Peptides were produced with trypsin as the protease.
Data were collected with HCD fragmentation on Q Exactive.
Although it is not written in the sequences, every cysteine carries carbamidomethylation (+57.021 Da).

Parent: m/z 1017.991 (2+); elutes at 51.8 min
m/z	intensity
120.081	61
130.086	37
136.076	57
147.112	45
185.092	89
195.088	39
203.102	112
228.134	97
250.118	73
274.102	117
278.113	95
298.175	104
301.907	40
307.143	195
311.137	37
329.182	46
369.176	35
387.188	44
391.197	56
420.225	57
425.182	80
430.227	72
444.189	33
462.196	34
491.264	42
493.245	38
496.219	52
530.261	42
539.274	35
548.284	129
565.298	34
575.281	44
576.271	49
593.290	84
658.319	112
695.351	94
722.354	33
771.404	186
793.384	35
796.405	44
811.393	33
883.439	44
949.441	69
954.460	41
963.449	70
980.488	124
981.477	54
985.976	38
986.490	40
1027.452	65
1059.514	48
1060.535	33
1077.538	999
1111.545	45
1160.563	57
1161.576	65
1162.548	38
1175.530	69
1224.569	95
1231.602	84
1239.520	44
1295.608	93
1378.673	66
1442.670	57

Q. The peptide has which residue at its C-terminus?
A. Residue: lysine (K).

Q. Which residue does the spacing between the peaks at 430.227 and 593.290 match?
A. Observed difference: 163.063. Matching residue: tyrosine (Y). Residue mass: 163.063.

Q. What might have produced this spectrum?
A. TTINYFAM(ox)PPSTFGAICK
Match confidence: very high, 99%
Also possible: none

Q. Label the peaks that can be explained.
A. 120.08: imm. F; 130.09: y1-NH3; 136.08: imm. Y; 147.11: y1; 185.09: b2-H2O; 203.10: b2; 228.13: internal IN; 250.12: internal NY-CO; 278.11: internal NY; 298.18: b3-H2O; 307.14: y2; 311.14: internal YF; 329.18: internal TIN; 391.20: internal INY; 420.23: y3; 425.18: internal NYF; 430.23: b4; 491.26: y4; 496.22: internal NYFA; 530.26: y10-H2O²⁺; 539.27: y10²⁺; 548.28: y5; 565.30: a5; 575.28: b5-H2O; 576.27: b5-NH3; 593.29: b5; 695.35: y6; 722.35: b6-H2O; 793.38: b7-H2O; 796.41: y7; 811.39: b7; 883.44: y8; 963.45: y9-NH3; 980.49: y9; 1059.51: y10-H2O; 1077.54: y10; 1224.57: y11; 1231.60: y12-CH4SO; 1295.61: y12; 1378.67: y13-CH4SO; 1442.67: y13